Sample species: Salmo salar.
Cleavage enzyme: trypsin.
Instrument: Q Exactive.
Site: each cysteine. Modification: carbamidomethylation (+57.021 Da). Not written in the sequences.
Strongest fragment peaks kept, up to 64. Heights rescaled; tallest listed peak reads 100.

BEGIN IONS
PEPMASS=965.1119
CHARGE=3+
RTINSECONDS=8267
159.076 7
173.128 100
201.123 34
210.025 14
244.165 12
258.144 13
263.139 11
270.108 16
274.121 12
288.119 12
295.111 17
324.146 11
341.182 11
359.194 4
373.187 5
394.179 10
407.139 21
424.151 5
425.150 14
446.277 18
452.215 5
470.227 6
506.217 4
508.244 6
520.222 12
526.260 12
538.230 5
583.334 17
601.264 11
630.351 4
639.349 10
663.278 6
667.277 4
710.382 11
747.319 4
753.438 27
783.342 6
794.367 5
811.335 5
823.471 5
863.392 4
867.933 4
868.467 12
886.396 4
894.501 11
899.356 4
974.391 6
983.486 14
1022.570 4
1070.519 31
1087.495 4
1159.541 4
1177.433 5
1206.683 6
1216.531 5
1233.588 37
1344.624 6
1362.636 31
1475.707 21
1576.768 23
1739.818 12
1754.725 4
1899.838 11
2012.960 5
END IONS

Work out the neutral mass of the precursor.
2892.314 Da [(m/z − 1.00728) × 3].

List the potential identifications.
SLGTEMYVICYTLEYSDDGLHWIK (prob. 0.90)

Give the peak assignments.
- a2, 173.128
- y10, 1233.588
- b2, 201.123
- y9, 1070.519
- y11, 1362.636
- y6, 753.438
- y13, 1576.768
- int(CYT-H2O), 407.139
- y12, 1475.707
- y3, 446.277
- y4, 583.334
- int(MY), 295.111
- int(GTE-H2O), 270.108
- y8, 983.486
- int(CYT), 425.150
- b3, 258.144
- int(IC), 274.121
- y7, 868.467
- int(GTE), 288.119
- y14, 1739.818
- y15, 1899.838
- int(HW), 324.146
- b6-H2O, 601.264
- int(YV), 263.139
- b4-H2O, 341.182
- int(MYV), 394.179
- int(GT), 159.076
- b5-H2O, 470.227
- y11-H2O, 1344.624
- int(EMY), 424.151
- int(VIC), 373.187
- y16, 2012.960
- int(ICYT), 538.230
- b4, 359.194
- b8-H2O, 863.392

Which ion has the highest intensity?
At m/z 173.128 the ion is a2, which denotes the first 2 residues (SL), charge 1+, minus CO.

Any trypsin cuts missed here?
No missed sites.

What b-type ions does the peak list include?
b2, b3 and b4.